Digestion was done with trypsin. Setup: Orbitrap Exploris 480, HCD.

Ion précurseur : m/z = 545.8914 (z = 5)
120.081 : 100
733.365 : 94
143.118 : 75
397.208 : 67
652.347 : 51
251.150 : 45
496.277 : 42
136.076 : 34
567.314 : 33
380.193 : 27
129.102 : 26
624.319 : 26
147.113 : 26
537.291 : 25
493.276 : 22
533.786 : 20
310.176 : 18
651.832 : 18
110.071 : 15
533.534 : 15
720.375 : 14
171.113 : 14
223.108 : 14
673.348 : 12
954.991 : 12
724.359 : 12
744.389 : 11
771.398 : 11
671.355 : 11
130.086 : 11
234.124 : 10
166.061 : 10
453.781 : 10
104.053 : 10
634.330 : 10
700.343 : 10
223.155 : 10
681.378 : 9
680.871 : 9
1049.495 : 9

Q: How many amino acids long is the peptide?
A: The peptide is 23 residues long.

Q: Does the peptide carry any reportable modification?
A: Negative.

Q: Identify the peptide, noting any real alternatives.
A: LHELMFPDRKLPAKYDGFAVSYK, 0.99

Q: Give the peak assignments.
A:
120.081  imm. F
143.118  internal AV-CO
397.208  y3
652.347  b16+++
251.150  b2
496.277  y4
136.076  imm. Y
567.314  y5
380.193  b3
129.102  y1-H2O
624.319  b5
147.113  y1
493.276  b4
310.176  y2
110.071  imm. H
720.375  b18+++
171.113  internal AV
673.348  y12++
671.355  b17+++
130.086  y1-NH3
104.053  imm. M
634.330  b10++
223.155  a2
1049.495  y9

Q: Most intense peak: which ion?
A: The peak at m/z 120.081 belongs to imm. F, i.e. the immonium ion of phenylalanine.

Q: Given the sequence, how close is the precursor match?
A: The expected m/z is 545.8892, making the error +4.0 ppm.

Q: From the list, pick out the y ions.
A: y1, y2, y3, y4, y5, y9 and y12.